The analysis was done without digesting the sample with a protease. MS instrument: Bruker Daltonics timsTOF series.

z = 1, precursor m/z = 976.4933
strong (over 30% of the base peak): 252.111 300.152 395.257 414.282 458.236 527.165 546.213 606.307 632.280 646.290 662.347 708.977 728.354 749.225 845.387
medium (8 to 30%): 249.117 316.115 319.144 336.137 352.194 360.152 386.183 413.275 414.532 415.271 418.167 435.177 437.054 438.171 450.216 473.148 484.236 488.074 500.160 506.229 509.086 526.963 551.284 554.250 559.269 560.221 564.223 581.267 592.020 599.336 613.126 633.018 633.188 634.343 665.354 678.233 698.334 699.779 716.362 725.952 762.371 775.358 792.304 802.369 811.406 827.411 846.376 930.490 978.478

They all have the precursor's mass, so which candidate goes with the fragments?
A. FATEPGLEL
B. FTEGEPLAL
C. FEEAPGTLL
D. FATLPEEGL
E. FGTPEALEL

(B)
Matches among the b and y ions: 2 for A, 7 for B, 1 for C, 1 for D and 2 for E.

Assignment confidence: 99%
Identified fragments: b8 (845.387), b5-H2O (546.213), y7 (728.354), y4-H2O (395.257), b5 (564.223), b8-H2O (827.411), y4 (413.275), y8-H2O (811.406), b4 (435.177), b8 isotope (846.376), b2 (249.117), y6 (599.336)